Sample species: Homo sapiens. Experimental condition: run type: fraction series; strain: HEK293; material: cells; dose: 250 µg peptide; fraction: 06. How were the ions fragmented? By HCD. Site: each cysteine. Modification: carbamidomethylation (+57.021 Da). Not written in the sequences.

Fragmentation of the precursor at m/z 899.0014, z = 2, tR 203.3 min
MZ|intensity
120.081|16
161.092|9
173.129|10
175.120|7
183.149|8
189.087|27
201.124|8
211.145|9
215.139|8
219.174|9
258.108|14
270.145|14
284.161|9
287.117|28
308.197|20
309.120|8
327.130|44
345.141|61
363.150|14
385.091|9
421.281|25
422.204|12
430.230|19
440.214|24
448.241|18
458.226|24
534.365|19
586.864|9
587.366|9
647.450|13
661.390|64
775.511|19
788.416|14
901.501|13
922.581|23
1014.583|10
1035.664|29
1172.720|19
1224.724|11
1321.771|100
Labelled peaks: y2 at 287.117, y6 at 788.416, y7 at 901.501, y8 at 1014.583, y10 at 1224.724, y11 at 1321.771, y11^2 at 661.390, b2 at 189.087, b4 at 363.150, b3-18 at 258.108, b4-18 at 345.141, b5-18 at 458.226, a2 at 161.092, internal-SI-28 at 173.129, internal-IP-28 at 183.149, internal-SI at 201.124, internal-IP at 211.145, internal-IPP at 308.197, internal-IPPI at 421.281, internal-PPIIL at 534.365, internal-PPIILL at 647.450, Imm-F at 120.081
Candidate peptides:
1) TSSSIPPIILLQFLHM [99%]
Modified residues: none
Molecular formula: C84H137N19O22S
Monoisotopic mass: 1795.9906 Da
Error: -1.3 ppm
Cleavages seen: 8 of 15
From protein: Ubiquitin carboxyl-terminal hydrolase 14 (USP14, P54578)
Protein's organism: Homo sapiens
Observed mass: 1795.988 Da